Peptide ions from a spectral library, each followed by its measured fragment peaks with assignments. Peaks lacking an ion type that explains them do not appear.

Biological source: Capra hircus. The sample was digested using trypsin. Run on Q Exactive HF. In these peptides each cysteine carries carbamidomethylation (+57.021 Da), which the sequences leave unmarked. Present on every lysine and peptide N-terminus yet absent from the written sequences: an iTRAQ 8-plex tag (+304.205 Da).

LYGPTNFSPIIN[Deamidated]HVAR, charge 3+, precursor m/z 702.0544
<peaks>
110.071;48 "imm. H"
112.087;12 "imm. R-NH3"
136.076;30 "imm. Y"
155.082;18 "int GP"
175.119;36 "y1"
183.149;43 "int PI-CO"
199.108;12 "int PT"
211.144;19 "int PI"
237.136;19 "int HV"
238.119;12 "int GPT-H2O"
246.158;10 "y2"
253.092;21 "int N[Deamidated]H"
256.129;10 "int GPT"
305.210;35 "intact tag"
345.226;11 "y3"
352.163;24 "int N[Deamidated]HV"
390.299;13 "a1"
418.292;97 "b1"
465.253;19 "y4-NH3"
482.285;100 "y4"
553.362;17 "a2"
581.358;41 "b2"
597.308;37 "y5"
638.375;70 "b3"
675.380;18 "int PIIN[Deamidated]HV"
710.401;35 "y6"
836.477;13 "b5"
920.524;81 "y8"
950.518;25 "b6"
1007.565;17 "y9"
</peaks>
Est. probability: 99%